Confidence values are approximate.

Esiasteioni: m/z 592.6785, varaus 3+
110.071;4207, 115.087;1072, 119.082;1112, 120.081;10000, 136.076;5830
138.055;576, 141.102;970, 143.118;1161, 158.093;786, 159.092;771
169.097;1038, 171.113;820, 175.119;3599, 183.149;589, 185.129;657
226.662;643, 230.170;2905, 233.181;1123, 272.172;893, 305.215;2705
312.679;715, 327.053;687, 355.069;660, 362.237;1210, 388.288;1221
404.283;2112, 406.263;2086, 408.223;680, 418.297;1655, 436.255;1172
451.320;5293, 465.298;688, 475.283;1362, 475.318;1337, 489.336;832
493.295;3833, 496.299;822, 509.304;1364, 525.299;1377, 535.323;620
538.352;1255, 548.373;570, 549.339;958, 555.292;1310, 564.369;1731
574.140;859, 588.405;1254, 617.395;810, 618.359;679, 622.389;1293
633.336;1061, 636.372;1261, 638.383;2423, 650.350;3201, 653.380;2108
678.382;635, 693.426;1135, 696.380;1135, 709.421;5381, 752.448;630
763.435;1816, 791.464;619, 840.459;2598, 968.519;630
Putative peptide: (tmtpro)-GYIAMLAVDSK(tmtpro)
Match confidence: 0.99
Alternatives: nothing close
Modified residues: a TMTpro tag on the N-terminus and a TMTpro tag on K11
Share of listed intensity explained: 29%
Backbone bonds with an ion: 9 of 10
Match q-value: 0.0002
Protein match: N-alpha-acetyltransferase 30 (NAA30, Q147X3)
Protein's organism: Homo sapiens
Observed mass: 1775.014 Da
Residues the ladder does not order: L6-A7
Interpreted peaks: {"136.076": "immonium Y", "305.215": "intact tag", "362.237": "b1", "451.320": "y1", "525.299": "b2", "538.352": "y2", "638.383": "b3", "653.380": "y3", "709.421": "b4", "752.448": "y4", "840.459": "b5"}

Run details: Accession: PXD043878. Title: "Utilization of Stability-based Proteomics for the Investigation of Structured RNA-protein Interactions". Origin (species): Homo sapiens. Sample details: strain: LNCaP; material: nuclear lysate. Digestion enzyme: trypsin. Instrument: Orbitrap Exploris 480, HCD.